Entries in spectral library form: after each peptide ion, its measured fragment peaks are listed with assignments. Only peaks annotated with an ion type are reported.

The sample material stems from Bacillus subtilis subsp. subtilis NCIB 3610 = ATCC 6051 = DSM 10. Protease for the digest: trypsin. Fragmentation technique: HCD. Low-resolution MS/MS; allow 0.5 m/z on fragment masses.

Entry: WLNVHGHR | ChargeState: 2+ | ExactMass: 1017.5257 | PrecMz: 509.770
253.74 15 (y4++), 272.22 65 (a2),
300.14 24 (b2), 312.13 9 (y2),
360.25 23 (y6++), 369.22 42 (y3),
397.20 10 (b3-NH3), 414.16 22 (b3),
416.87 32 (y7++), 501.18 89 (p-H2O++),
506.18 62 (y4), 507.15 13 (y4 13C),
605.30 30 (y5), 719.22 100 (y6),
720.28 29 (y6 13C), 832.39 30 (y7)
Chance of being right: 99%

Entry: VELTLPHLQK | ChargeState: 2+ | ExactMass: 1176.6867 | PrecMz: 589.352
201.15 67 (a2), 229.13 94 (b2),
258.10 21 (y2-NH3), 275.23 11 (y2),
342.16 19 (b3), 388.20 20 (y3),
425.10 28 (b4-H2O), 443.20 25 (b4),
475.17 15 (y8++), 525.30 15 (y4),
580.51 14 (p-H2O++), 622.29 100 (y5),
623.27 21 (y5 13C), 735.37 24 (y6),
736.40 11 (y6 13C), 836.41 44 (y7),
837.46 14 (y7 13C), 949.40 52 (y8),
950.55 26 (y8 13C)
Chance of being right: 99%